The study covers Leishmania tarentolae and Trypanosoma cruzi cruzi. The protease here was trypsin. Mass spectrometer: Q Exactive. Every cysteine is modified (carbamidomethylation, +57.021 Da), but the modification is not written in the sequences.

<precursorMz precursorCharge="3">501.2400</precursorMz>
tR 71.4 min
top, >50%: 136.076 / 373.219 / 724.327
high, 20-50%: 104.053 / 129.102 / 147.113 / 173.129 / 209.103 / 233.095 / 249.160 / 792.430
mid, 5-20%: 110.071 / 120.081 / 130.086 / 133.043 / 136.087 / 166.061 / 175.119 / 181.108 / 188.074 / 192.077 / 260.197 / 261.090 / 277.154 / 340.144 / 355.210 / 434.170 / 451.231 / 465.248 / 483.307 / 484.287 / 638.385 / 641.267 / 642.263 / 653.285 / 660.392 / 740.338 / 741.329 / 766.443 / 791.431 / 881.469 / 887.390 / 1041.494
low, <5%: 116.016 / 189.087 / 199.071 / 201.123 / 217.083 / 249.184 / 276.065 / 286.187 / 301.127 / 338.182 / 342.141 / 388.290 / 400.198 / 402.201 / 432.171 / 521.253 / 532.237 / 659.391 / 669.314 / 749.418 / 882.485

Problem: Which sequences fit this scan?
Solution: MESLCDQSYKLK
Confidence: 99%

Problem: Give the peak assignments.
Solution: imm M 104.053 | y1-H2O 129.102 | y1-NH3 130.086 | imm C(cam) 133.043 | imm Y 136.076 | y1 147.113 | a2 233.095 | y2 260.197 | b2 261.090 | y3 388.290 | y8++ 521.253 | y5 638.385 | y6-NH3 749.418 | y6 766.443 | y7 881.469 | y8 1041.494

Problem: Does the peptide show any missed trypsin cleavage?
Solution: 1 left uncut: after K10.